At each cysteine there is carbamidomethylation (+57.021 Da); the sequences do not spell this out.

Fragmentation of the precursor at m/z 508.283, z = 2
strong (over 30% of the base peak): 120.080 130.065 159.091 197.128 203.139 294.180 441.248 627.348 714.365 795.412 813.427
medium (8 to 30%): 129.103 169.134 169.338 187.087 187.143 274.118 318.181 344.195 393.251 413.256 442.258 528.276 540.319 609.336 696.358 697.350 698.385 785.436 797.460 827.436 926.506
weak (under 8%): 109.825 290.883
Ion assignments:
- y2, 203.14
- b2, 197.13
- b3, 294.18
- b4, 393.25
- b5, 540.32
- b6, 627.35
- b7, 813.43
- b8, 926.51
- b6-18, 609.34
- b7-18, 795.41
- a2, 169.13
- a7, 785.44
- int SW, 274.12
- int PVF, 344.20
- int PPVF, 441.25
- int PPVFS, 528.28
- imm(F), 120.08
- imm(W), 159.09
Best hit: VPPVFSWLA
Confidence in the match: confident
Modified residues: none; Intensity explained: 69%; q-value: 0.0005; Residues the ladder does not order: V1-P2

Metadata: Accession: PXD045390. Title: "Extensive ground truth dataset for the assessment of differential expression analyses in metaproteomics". For digestion, trypsin was used. Tandem mass spectra were obtained on Orbitrap Exploris 480 by means of HCD fragmentation.